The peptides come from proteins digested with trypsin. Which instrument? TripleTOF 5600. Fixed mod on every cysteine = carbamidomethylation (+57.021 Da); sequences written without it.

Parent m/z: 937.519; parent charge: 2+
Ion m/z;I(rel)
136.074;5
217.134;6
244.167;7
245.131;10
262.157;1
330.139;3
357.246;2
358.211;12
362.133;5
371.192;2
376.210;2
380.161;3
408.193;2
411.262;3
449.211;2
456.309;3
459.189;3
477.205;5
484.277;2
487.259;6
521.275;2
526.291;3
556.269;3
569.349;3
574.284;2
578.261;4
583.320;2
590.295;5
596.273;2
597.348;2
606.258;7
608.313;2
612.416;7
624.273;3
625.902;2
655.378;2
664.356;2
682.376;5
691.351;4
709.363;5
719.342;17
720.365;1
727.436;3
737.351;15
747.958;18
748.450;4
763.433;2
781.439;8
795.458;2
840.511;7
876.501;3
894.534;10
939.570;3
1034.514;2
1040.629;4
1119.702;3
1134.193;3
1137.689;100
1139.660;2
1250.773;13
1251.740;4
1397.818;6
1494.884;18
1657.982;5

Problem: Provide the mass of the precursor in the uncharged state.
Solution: It comes to 1873.023 Da, via (m/z − 1.00728) × 2.

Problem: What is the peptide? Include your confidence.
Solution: ESYPFLPTVIDGVVLPK [confident, 99%]

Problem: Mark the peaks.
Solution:
136.074,Imm-Y
217.134,PF-CO internal
244.167,y2
245.131,PF internal
357.246,y3
358.211,PFL internal
362.133,b3-H2O
371.192,DGVV internal
408.193,YPF internal
411.262,LPTV internal
456.309,y4
459.189,b4-H2O
477.205,b4
521.275,YPFL internal
526.291,PTVID internal
569.349,y11++
596.273,a5
606.258,b5-H2O
612.416,y6
624.273,b5
625.902,y12++
655.378,PFLPTV internal
719.342,b6-H2O
727.436,y7
737.351,b6
747.958,y14++
840.511,y8
939.570,y9
1034.514,b9
1040.629,y10
1137.689,y11
1250.773,y12
1397.818,y13
1494.884,y14
1657.982,y15